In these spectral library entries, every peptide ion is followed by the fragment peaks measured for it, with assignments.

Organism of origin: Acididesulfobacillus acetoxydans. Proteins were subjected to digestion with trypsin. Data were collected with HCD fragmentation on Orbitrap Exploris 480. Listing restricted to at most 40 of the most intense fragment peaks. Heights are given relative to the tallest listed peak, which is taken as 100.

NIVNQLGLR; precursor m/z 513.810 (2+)
110.0722 5
120.0820 3
129.1031 14
136.0764 18
141.1036 4
147.1142 2
155.1184 6
157.0984 4
175.1197 7 y1
183.1141 9
185.0937 3
200.1403 80 a2
228.1355 26 b2
270.1104 3
275.2098 2
327.2062 5 b3
342.1807 3 int(VNQ)
345.2269 8 y3
385.1753 3
399.2134 3
438.2467 3
458.3130 7 y4
461.7783 3
505.3080 2
544.3829 4
569.3237 3
586.3717 7 y5
643.4492 3
676.3588 3
683.3872 3 y6-NH3
700.4138 47 y6
714.4896 4
782.4570 4 y7-NH3
799.4825 100 y7
810.4602 2
823.4373 2
824.4357 3
843.5320 6
922.5527 17
930.5674 14
Confidence: 99%

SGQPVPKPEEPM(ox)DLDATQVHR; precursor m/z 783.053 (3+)
101.0714 93 Q immonium
129.1031 31
145.0616 33 b2
162.0886 27
169.1348 31 int(PV-CO)
175.1199 27 y1
197.1303 16 int(PV)
226.1566 60 int(PK)
273.1198 41 b3
312.1800 17 y2
356.1480 16 int(PEE)
370.1747 17 b4
411.2477 11 y3
469.2466 18 b5
539.3084 11 y4
581.2974 34 int(PKPEE)
618.3109 11
618.8160 12
640.3599 26 y5
649.8183 53 y11 2+
711.3925 44 y6
729.7090 16
774.3705 13
777.4184 14
777.7418 27
778.0655 18
795.8856 21
826.4221 63 y7
827.3868 61 y14 2+
907.9568 34 y16-CH4SO 2+
939.5135 28 y8
939.9572 100 y16 2+
1006.0248 32 y18-CH4SO 2+
1023.5178 18
1038.0244 63 y18 2+
1049.5288 11 b10
1054.5289 26 y9
1298.6293 19 y11
1653.7897 18 y14
1654.7677 16
Confidence: 99%

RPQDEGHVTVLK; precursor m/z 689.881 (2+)
110.0718 5 H immonium
129.1024 12 y1-H2O
147.1136 13 y1
260.1988 22 y2
336.1571 8
359.2675 9 y3
396.6918 5
410.6909 32 b7 2+
446.2284 8
460.2245 27 b8 2+
460.3160 19 y4
464.2547 12
488.7389 9
493.2332 7
497.2501 10 b4
501.7438 100 b9-H2O 2+
510.7494 87 b9 2+
524.2744 4
535.2933 7
537.2787 12
538.2717 9
546.2860 16
551.2787 63 b10-H2O 2+
559.3841 5 y5
560.2833 50 b10 2+
592.3599 4
616.8250 22 b11 2+
626.2980 5 b5
660.3598 5
662.3599 4
680.8763 20 prec-H2O 2+
681.3707 21 prec-NH3 2+
820.3754 17 b7
882.5155 6 y8
891.4475 9 a8
919.4435 16 b8
1020.4949 9 b9
1091.5712 10 a10
1119.5574 18 b10
1232.6471 9 b11
Confidence: 99%